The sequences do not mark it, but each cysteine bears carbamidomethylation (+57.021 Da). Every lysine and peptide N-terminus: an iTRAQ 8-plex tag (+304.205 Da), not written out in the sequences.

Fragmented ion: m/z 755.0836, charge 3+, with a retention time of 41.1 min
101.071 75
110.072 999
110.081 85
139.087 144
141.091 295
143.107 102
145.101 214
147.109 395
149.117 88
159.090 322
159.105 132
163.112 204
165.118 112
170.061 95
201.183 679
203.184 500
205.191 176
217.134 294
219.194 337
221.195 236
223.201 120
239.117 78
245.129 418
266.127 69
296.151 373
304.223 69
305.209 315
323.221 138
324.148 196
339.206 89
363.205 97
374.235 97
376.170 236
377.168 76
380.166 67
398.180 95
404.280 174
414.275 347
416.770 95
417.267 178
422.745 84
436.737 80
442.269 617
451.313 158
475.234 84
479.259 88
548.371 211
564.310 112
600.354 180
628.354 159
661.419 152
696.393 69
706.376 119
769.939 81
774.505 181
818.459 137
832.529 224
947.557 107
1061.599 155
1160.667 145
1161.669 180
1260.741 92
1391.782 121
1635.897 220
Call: HWPFMVVNDAGRPK with an M+1 precursor, fair, 65% / HWPFMVVN(deam)DAGRPK, speculative, 10% / anything else, speculative, 25%
Precursor neutral mass: 2262.229 Da (M+1 peak)
Annotation for the leading candidate: imm. H (110.072), b1 (442.269), a1 (414.275), imm. W (159.090), int(PFM) (376.170), y5 (832.529), y2 (548.371), y8 13C (1161.669), a2 (600.354), b2 (628.354), y1 (451.313), y7 (1061.599), y8 (1160.667), y6 (947.557), b3 2+ (363.205), y5 2+ (416.770), int(PFMV) (475.234), b4 2+ (436.737)

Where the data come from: Organism(s): Capra hircus. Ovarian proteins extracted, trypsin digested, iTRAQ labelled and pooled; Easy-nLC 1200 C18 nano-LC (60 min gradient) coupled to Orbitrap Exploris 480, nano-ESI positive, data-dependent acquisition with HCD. Sample conditions: strain: Anhui white goat; material: ovary; itraq mix: prepubertal and pubertal ovaries. Peptides were generated by digestion with trypsin.